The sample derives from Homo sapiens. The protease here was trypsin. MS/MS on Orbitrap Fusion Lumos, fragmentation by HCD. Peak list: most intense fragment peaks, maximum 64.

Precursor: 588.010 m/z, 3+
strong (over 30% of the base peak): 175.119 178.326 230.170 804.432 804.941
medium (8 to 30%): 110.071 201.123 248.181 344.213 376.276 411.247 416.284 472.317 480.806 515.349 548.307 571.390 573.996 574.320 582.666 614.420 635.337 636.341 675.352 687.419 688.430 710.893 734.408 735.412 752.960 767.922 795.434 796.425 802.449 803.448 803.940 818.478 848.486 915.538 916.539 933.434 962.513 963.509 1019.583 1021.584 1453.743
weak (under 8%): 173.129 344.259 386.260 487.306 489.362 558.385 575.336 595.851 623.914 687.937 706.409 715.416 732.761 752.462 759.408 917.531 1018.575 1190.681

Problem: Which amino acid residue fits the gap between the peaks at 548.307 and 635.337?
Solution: The gap comes to 87.030. The residue that fits is serine (S), residue mass 87.032.

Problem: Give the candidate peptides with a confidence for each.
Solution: LSK(tmt)ELDLVSHHVR (confident, 99%)

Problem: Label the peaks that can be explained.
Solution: 175.12 -> y1, 411.25 -> y3, 548.31 -> y4, 635.34 -> y5, 734.41 -> y6, 962.51 -> y8, 201.12 -> b2, 558.39 -> b3, 687.42 -> b4, 344.21 -> b4^2, 915.54 -> b6, 173.13 -> a2, 110.07 -> Imm-H, 230.17 -> cleaved tag

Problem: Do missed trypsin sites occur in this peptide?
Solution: Yes, 1: after K3.